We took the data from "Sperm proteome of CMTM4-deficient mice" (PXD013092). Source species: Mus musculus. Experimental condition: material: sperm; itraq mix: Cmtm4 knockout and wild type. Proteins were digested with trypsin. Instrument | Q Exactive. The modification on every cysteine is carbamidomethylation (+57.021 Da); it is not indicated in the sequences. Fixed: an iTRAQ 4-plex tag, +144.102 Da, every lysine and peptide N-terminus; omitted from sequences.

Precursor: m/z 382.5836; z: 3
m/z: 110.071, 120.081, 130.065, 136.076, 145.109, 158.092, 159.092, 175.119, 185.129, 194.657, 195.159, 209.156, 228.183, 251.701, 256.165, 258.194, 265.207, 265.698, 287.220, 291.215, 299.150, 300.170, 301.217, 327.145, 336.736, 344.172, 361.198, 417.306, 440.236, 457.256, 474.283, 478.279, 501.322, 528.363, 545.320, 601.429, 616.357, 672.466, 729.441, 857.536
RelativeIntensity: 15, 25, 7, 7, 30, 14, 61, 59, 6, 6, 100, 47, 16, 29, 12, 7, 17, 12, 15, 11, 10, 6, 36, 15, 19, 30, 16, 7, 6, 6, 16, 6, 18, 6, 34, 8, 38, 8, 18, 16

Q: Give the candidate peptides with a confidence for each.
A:
1. KIAALWR, probability 99%

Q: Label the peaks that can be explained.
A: 159.09 imm W, 175.12 y1, 209.16 b1^2+, 616.36 y5, 301.22 b3^2+, 545.32 y4, 145.11 tag ion, 344.17 y2-NH3, 336.74 b4^2+, 729.44 y6, 361.20 y2, 474.28 y3, 158.09 y1-NH3, 265.70 b2^2+, 256.17 IAA internal, 672.47 b4, 601.43 b3, 417.31 b1, 185.13 IA internal, 300.17 y5-NH3^2+, 457.26 y3-NH3